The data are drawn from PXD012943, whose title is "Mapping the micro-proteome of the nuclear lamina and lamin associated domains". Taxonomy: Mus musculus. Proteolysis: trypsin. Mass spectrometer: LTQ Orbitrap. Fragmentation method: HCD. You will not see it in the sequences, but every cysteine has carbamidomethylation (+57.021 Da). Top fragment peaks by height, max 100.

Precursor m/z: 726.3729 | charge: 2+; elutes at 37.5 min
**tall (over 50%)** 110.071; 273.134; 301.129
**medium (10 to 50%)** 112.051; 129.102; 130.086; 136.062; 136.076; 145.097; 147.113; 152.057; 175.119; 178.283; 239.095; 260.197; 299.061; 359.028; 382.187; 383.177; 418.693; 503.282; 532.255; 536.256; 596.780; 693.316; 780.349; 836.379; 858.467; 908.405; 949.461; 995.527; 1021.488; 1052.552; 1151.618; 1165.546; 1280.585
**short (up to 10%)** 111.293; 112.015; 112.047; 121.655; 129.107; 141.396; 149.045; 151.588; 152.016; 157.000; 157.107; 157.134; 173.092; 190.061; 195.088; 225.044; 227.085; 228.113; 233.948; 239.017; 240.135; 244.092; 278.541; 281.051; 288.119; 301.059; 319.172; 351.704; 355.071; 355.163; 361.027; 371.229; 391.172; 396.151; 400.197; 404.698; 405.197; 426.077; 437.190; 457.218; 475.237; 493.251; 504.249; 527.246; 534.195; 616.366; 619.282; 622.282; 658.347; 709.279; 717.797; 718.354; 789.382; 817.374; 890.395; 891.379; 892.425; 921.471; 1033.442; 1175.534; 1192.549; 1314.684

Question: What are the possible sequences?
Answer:
1) HYVGHGNAINELK	very high

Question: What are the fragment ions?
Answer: 110.071 -> imm(H), 129.102 -> y1-H2O, 130.086 -> y1-NH3, 136.076 -> imm(Y), 147.113 -> y1, 195.088 -> int(GH), 244.092 -> int(NE), 260.197 -> y2, 273.134 -> a2, 301.129 -> b2, 371.229 -> y3-H2O, 382.187 -> b3-H2O, 383.177 -> b7++, 400.197 -> b3, 418.693 -> b8++, 457.218 -> b4, 475.237 -> b9++, 503.282 -> y4, 532.255 -> b10++, 596.780 -> b11++, 616.366 -> y5, 836.379 -> b8, 858.467 -> y8, 921.471 -> a9, 949.461 -> b9, 995.527 -> y9, 1052.552 -> y10, 1151.618 -> y11, 1192.549 -> b11, 1314.684 -> y12
Likely co-fragmented peptide: TADGSLQSASSEGSR (2+, m/z 726.83): 173.092 -> b2, 175.119 -> y1, 288.119 -> b3, 319.172 -> y3, 622.282 -> y6, 693.316 -> y7, 780.349 -> y8, 908.405 -> y9, 1021.488 -> y10, 1165.546 -> y12